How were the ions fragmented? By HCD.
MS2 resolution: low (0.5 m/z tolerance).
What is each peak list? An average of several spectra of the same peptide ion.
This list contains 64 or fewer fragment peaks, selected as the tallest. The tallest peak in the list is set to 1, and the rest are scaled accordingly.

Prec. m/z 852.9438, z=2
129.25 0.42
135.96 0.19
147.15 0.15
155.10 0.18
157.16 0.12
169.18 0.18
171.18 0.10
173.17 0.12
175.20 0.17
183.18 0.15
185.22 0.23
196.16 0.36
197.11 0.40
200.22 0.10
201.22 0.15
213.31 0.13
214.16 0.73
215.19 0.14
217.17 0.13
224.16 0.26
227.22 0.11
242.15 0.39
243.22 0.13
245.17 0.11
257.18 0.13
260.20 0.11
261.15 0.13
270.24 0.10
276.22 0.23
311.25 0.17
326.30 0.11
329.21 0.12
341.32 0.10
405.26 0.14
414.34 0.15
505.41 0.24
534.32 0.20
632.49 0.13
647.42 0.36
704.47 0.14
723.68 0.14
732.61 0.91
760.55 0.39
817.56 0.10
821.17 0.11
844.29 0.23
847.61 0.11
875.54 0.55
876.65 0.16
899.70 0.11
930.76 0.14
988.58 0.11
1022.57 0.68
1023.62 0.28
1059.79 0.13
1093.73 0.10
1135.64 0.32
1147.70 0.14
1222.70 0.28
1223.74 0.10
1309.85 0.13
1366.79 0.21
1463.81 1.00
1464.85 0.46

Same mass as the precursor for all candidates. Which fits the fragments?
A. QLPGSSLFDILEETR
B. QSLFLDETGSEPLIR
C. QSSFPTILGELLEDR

Candidate A, QLPGSSLFDILEETR. The number of matched b and y ions is 15 for A, 3 for B and 1 for C.

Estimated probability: 99%
Explained peaks:
y1-H2O	157.16
y1	175.20
a2	214.16
b2-H2O	224.16
b2	242.15
y2	276.22
a3	311.25
y3	405.26
y4	534.32
y5	647.42
y13^2	732.61
y6	760.55
prec-H2O^2	844.29
y7	875.54
y7 13C	876.65
y8	1022.57
y8 13C	1023.62
y9	1135.64
y10	1222.70
y10 13C	1223.74
y11	1309.85
y12	1366.79
y13	1463.81
y13 13C	1464.85